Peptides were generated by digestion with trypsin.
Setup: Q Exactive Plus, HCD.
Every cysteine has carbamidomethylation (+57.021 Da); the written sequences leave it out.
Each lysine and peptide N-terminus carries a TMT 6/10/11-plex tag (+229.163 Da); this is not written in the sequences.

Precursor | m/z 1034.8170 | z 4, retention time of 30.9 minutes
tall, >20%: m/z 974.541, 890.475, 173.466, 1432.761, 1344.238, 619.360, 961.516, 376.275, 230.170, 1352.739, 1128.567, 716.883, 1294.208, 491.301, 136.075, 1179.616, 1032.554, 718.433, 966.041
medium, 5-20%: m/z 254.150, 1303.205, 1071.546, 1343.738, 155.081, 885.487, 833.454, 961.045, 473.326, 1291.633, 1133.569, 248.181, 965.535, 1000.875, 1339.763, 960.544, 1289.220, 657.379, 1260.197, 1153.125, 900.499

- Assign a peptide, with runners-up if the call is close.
  - GQLELDADGYVVTKPGTTLTSVPGVFAAGDVQDK (confidence 99%)

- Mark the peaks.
  imm(Y) = 136.075, internal PG = 155.081, tag ion = 230.170, internal VPG = 254.150, y1 = 376.275, y2 = 491.301, y3 = 619.360, b4 = 657.379, y12++ = 716.883, y4 = 718.433, y5 = 833.454, b6 = 885.487, y6 = 890.475, y7 = 961.516, b14-H2O++ = 965.535, b14-H2O++ M+1 = 966.041, b14++ = 974.541, y8 = 1032.554, b8 = 1071.546, b9 = 1128.567, y9 = 1179.616, b10 = 1291.633, b21-H2O++ = 1294.208, b21++ = 1303.205, b22-H2O++ = 1343.738, b22-NH3++ = 1344.238, b22++ = 1352.739, y12 = 1432.761

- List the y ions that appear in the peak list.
  y1, y2, y3, y4, y5, y6, y7, y8, y9 and y12.

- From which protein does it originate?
  thioredoxin-disulfide reductase (NADPH) (CTHT_0059240, G0SD78, Chaetomium thermophilum), residues 621 to 654.

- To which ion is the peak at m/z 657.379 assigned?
  m/z 657.379 = b4; the first 4 residues (GQLE), charge 1+.

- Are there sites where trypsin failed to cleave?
  Missed sites: 0.